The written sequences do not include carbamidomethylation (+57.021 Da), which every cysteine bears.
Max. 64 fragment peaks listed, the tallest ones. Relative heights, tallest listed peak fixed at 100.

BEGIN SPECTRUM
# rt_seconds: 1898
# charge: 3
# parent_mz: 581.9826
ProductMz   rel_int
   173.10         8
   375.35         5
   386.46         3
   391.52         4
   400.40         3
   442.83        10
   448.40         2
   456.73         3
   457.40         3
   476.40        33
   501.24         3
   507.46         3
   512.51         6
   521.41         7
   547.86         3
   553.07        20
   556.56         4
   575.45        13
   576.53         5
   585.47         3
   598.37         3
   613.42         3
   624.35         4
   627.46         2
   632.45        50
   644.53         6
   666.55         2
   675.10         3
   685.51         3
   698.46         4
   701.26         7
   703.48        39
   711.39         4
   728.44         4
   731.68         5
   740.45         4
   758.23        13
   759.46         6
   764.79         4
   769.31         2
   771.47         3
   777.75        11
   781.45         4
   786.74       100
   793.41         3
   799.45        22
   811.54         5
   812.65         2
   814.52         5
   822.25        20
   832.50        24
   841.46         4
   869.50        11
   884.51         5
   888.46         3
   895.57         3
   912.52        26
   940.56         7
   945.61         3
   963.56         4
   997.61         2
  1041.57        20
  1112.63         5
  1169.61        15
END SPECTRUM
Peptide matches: {"TAGNLRDALEAGVTTVR": "99%"}
Mods: none
Calculated mass: 1742.9275 Da
Share of listed intensity explained: 73%
Bonds covered: 13 of 16
Neutral mass: 1742.926 Da
Residues whose order the peaks leave open: N4-L5, T15-R17
Fragment matches:
173.10  b2
375.35  y3
400.40  b8 2+
476.40  y4
521.41  b10 2+
575.45  y5
576.53  y5 13C
613.42  b6
632.45  y6
644.53  y12 2+
703.48  y7
711.39  b7-NH3
728.44  b7
758.23  y14 2+
777.75  y15-H2O 2+
781.45  b8-H2O
786.74  y15 2+
799.45  b8
814.52  y8-H2O
822.25  y16 2+
832.50  y8
912.52  b9
945.61  y9
1041.57  b10
1112.63  b11
1169.61  b12

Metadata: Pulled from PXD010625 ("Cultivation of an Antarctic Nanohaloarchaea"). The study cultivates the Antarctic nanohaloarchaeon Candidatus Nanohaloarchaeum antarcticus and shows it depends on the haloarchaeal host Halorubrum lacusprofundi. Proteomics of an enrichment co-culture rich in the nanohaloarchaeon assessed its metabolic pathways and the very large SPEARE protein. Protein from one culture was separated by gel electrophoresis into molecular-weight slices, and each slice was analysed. Conditions of this sample: run type: fraction series; organism: Candidatus Nanohaloarchaeum antarcticus with Halorubrum lacusprofundi (enrichment co-culture); material: cells (whole cell protein extract); extract: SDS-PAGE gel slice, in-gel trypsin digest; fraction: gel slice 52-95 kDa. Enzyme used for proteolysis: trypsin. MS used: Orbitrap Fusion Lumos. Fragment tolerance: 0.5 m/z.